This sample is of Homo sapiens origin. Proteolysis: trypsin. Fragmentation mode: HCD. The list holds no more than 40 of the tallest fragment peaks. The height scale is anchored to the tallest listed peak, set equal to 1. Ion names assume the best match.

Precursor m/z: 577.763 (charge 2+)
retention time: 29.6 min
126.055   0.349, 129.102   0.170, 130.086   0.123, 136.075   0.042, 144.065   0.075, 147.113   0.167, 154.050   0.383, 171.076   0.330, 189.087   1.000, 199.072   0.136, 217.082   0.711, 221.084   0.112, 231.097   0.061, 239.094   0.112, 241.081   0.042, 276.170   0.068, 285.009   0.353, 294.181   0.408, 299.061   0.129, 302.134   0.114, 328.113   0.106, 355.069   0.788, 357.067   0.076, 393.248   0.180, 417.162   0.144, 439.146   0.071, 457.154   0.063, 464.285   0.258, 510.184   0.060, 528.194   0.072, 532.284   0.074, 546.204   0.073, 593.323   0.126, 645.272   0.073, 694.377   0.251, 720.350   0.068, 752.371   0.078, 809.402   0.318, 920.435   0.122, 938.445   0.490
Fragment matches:
ion	m/z
y1	147.113
y2	294.181
y3	393.248
y4	464.285
y5	593.323
y6	694.377
y7	809.402
y8	938.445
b2	217.082
y1-18	129.102
y1-17	130.086
y2-18	276.170
y8-18	920.435
b2-18	199.072
b3-18	328.113
a2	189.087
int. TE	231.097
int. TEA	302.134
int. DTEA	417.162
Assignment: SQ(deam)EDTEAVFK (prob. 99%)
Modified residues: deamidation on Q2 | Monoisotopic mass: 1153.5139 Da | Explained intensity: 59% | Bonds covered: 8 of 9 | Protein match: U3 small nucleolar RNA-associated protein 6 homolog (UTP6, Q9NYH9) | Organism: Homo sapiens | Neutral mass: 1153.511 Da